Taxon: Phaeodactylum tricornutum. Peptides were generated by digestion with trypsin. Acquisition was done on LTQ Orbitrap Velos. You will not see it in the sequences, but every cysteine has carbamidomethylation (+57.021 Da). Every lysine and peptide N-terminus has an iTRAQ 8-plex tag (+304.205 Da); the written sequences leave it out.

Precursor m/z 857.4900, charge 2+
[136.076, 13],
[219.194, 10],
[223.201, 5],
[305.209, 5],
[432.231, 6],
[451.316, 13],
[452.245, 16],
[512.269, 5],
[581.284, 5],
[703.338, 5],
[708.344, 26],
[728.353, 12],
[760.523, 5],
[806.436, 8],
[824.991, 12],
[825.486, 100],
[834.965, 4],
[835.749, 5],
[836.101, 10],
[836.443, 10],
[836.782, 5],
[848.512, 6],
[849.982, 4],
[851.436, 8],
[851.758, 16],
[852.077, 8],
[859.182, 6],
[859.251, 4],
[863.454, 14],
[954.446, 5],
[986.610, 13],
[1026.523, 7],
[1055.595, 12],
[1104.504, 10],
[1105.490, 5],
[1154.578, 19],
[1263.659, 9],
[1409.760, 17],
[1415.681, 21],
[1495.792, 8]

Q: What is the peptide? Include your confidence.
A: M(ox)EFPEPVIK
Probability correct: 0.99

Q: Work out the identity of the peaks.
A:
| m/z | ion |
|---|---|
| 305.209 | tag ion |
| 451.316 | y1 |
| 452.245 | b1 |
| 581.284 | b2 |
| 728.353 | b3 |
| 760.523 | y4 |
| 825.486 | precursor-CH4SO^2 |
| 954.446 | b5 |
| 986.610 | y6 |
| 1263.659 | b8 |

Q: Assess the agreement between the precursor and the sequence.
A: The error is +1.3 ppm, given a calculated m/z of 857.4889.

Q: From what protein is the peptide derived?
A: Elongation factor G, mitochondrial (PHATRDRAFT_11189, B7FVU7), residues 429 to 437.